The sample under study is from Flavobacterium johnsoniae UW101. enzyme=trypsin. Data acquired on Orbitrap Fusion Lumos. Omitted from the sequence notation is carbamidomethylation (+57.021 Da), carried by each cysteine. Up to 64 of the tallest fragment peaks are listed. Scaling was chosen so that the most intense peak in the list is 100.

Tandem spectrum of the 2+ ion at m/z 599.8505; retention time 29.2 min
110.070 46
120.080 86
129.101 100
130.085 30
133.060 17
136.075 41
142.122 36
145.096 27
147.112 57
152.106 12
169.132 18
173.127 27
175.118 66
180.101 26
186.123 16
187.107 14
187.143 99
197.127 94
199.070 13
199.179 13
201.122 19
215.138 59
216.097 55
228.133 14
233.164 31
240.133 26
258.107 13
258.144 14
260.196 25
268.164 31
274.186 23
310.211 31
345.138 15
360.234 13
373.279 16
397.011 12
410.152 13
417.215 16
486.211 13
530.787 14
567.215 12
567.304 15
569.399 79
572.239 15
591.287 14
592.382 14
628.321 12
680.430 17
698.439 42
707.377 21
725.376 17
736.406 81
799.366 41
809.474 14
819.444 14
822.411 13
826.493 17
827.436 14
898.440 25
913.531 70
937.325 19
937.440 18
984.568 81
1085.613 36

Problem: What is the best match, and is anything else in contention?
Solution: ITASQEPVLIK (confidence 0.99)

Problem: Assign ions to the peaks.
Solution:
m/z 147.112: y1
m/z 260.196: y2
m/z 373.279: y3
m/z 569.399: y5
m/z 698.439: y6
m/z 826.493: y7
m/z 913.531: y8
m/z 984.568: y9
m/z 1085.613: y10
m/z 215.138: b2
m/z 129.101: y1-H2O
m/z 130.085: y1-NH3
m/z 680.430: y6-H2O
m/z 809.474: y7-NH3
m/z 197.127: b2-H2O
m/z 268.164: b3-H2O
m/z 187.143: a2
m/z 310.211: PVL internal
m/z 345.138: SQE internal

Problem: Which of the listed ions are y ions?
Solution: y1, y2, y3, y5, y6, y7, y8, y9 and y10.

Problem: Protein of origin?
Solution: histidine kinase (Fjoh_3820, A5FD80), residues 659 to 669.